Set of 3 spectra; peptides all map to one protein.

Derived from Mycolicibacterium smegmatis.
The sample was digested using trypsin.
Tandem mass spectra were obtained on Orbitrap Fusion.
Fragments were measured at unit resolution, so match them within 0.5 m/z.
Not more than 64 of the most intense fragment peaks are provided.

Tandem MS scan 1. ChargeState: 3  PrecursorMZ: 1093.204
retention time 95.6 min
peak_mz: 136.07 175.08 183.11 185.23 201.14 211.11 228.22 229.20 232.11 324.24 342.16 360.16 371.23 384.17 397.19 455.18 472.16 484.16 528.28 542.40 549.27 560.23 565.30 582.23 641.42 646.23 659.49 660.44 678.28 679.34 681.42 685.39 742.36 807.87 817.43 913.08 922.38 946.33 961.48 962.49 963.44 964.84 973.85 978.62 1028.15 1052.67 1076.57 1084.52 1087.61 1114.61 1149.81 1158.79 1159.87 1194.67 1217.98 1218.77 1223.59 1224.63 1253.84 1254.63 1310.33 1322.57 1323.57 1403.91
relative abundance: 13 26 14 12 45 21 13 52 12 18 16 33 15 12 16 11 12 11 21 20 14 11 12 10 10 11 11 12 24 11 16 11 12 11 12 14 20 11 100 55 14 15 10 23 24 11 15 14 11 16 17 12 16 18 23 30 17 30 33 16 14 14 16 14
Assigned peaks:
175.08  y1
201.14  a2
211.11  b2-H2O
229.20  b2
342.16  b3-H2O
360.16  b3
397.19  y7 2+
455.18  b4-H2O
549.27  y5
560.23  b5
659.49  b6
678.28  y6
679.34  y6 M+1
807.87  b16-H2O 2+
913.08  b18-H2O 2+
961.48  y9
962.49  y9 M+1
978.62  b19 2+
1028.15  y19 2+ or b20 2+
1076.57  y10 or y20-H2O 2+
1149.81  y22 2+
1217.98  y23 2+
1223.59  y11 or b12
1253.84  y24 2+
1310.33  y25 2+
1322.57  y12
Peptide: EVMISVIAHAGDGNTHPLIVFDPADEAMTAR - confident

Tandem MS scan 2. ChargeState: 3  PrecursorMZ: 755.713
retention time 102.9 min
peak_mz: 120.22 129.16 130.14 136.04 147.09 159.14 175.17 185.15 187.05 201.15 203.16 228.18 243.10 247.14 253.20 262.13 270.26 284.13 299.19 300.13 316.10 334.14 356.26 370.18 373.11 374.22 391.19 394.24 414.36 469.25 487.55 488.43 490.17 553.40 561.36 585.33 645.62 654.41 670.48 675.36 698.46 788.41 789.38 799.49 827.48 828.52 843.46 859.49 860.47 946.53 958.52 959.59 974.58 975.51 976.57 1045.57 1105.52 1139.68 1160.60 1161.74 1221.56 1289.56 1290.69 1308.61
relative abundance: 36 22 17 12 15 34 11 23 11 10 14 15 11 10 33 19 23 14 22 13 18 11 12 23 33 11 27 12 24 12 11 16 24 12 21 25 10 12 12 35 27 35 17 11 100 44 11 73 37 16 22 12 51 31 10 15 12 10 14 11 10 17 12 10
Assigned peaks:
120.22  F immonium
129.16  y1-H2O
147.09  y1
253.20  b2-NH3
262.13  y2
270.26  b2
391.19  y3
414.36  b7 2+
490.17  y4
553.40  b9 2+
561.36  y5
585.33  b5
654.41  b11 2+
670.48  a6
675.36  y6
698.46  b6
788.41  y7
789.38  y7 M+1
799.49  a7
827.48  b7
828.52  b7 M+1
859.49  y8
860.47  y8 M+1
946.53  a8
958.52  y9
959.59  y9 M+1
974.58  b8
975.51  b8 M+1
1045.57  y10
1105.52  b9
1160.60  y11
1161.74  y11 M+1
Peptide: IRPSMLEFMDSVAINAVEDK - confident

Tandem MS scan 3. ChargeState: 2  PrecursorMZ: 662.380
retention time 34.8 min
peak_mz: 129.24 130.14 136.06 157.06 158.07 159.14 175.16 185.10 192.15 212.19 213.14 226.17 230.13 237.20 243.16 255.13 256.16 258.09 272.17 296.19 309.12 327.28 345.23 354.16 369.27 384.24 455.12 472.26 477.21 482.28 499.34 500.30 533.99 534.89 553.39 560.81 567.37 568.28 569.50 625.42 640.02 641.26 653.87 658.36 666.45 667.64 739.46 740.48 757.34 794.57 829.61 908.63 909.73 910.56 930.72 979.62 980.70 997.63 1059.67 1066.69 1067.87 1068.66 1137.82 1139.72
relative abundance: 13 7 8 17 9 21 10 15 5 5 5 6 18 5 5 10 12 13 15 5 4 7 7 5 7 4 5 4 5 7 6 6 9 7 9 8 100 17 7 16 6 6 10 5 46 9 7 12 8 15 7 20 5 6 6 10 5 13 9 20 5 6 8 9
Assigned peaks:
157.06  y1-H2O
175.16  y1
230.13  a2
255.13  y2-NH3
258.09  b2
272.17  y2
327.28  b3-H2O
345.23  b3
354.16  y3-NH3
533.99  y10 2+
567.37  y5
568.28  y5 M+1
658.36  b6
666.45  y6
667.64  y6 M+1
739.46  b7-H2O
740.48  b7-NH3
757.34  b7
794.57  y7
908.63  y8
909.73  y8 M+1
979.62  y9
980.70  y9 M+1
1066.69  y10
1067.87  y10 M+1
1137.82  y11
Peptide: WASANKVPVVPR - confident

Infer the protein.
Glycolate oxidase FAD-linked subunit (MSMEI_4909, I7FRG0).

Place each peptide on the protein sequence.
WASANKVPVVPR (59-70), IRPSMLEFMDSVAINAVEDK (243-262), EVMISVIAHAGDGNTHPLIVFDPADEAMTAR (361-391).

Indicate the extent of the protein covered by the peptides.
The covered part amounts to 63 of 455 residues (14%).